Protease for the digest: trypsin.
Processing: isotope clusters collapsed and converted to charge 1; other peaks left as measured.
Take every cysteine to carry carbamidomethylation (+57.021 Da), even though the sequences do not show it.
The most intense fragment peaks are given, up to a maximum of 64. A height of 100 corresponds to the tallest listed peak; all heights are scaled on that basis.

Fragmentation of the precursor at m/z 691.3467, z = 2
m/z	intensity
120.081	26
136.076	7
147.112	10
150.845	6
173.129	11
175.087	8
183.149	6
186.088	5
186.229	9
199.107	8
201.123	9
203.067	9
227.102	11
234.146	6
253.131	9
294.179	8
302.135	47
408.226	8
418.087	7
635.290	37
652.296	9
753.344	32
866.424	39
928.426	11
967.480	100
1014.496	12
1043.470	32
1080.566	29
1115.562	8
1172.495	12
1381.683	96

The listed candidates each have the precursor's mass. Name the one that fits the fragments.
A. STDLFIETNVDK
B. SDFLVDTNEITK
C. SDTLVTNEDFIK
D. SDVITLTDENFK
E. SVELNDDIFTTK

Option D. Matches (b and y ions) = 1 for A, 2 for B, 3 for C, 10 for D and 1 for E.

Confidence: 99%
Peak identities: 120.081 -> Imm-F, 147.112 -> y1, 203.067 -> b2, 294.179 -> y2, 302.135 -> b3, 408.226 -> y3, 652.296 -> y5, 753.344 -> y6, 866.424 -> y7, 967.480 -> y8, 1080.566 -> y9, 1381.683 -> prec